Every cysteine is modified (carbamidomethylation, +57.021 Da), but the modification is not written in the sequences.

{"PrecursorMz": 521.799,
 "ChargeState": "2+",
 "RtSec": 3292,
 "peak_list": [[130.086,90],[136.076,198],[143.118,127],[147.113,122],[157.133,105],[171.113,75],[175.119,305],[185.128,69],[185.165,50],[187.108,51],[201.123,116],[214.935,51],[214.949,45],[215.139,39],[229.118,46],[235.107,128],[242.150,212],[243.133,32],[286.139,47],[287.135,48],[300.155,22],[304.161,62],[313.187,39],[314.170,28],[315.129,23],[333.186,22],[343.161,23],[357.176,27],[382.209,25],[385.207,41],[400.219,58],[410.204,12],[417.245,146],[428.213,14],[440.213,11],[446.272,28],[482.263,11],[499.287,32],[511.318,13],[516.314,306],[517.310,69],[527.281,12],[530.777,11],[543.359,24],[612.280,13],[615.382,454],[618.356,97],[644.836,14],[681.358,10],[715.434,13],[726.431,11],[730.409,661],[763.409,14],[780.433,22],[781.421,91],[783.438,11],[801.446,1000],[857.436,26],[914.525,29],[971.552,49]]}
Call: AGIADVVIER [99%]
Chemical formula: C45H79N13O15 | Theoretical neutral mass: 1041.5819 Da | Matched intensity: 73% | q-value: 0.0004 | Residues whose order the peaks leave open: none
Annotation: y7 801.446; y6 730.409; y5 615.382; y4 516.314; y1 175.119; b3 242.150; y3 417.245; internal-GI-CO 143.118; internal-IA-CO 157.133; internal-GI 171.113; internal-IA 185.128; y2 304.161; y3-NH3 400.219; y9 971.552; y2-NH3 287.135; internal-ADV 286.139; internal-ADVV 385.207; b4 313.187; internal-IE-CO 215.139; internal-IE 243.133; y4-NH3 499.287; y8 914.525; internal-DVV 314.170; internal-GIAD 357.176; internal-IAD 300.155; b5 428.213; b5-H2O 410.204; b6 527.281; y7-H2O 783.438

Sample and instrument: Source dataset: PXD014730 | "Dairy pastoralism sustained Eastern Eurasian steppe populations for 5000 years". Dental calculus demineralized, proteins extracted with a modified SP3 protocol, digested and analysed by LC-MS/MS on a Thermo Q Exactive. Experimental condition: organism: Homo sapiens (ancient); material: dental calculus; extract: demineralized, SP3 protein extraction. Proteins were digested with trypsin. The measurements were made on Q Exactive.